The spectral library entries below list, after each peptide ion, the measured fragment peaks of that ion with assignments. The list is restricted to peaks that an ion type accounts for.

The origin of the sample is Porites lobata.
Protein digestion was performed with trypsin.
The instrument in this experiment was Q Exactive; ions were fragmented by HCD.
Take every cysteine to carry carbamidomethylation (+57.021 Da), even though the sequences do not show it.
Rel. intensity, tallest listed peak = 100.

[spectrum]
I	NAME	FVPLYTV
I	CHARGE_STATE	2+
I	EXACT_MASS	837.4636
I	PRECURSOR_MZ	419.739
72.0815	100 "imm V"
120.0810	79 "imm F"
219.1493	60 "a2"
118.0865	58 "y1"
211.1440	54 "int PL"
74.0607	48 "imm T"
86.0970	39 "imm L/I"
70.0658	33 "imm P"
183.1492	29 "int PL-CO"
136.0757	27 "imm Y"
219.1341	24 "y2"
374.2094	19 "int PLY"
247.1440	13 "b2"
364.1869	11 "y3-H2O"
265.1185	9 "int YT"
201.1233	8 "y2-H2O"
475.2543	7 "int PLYT"
574.3242	5 "y5-H2O"
344.1965	4 "b3"
237.1234	4 "int YT-CO"
457.2813	3 "b4"
247.1079	1 "int YT-H2O"
592.3406	1 "y5"
Confidence in the match: very likely, 95%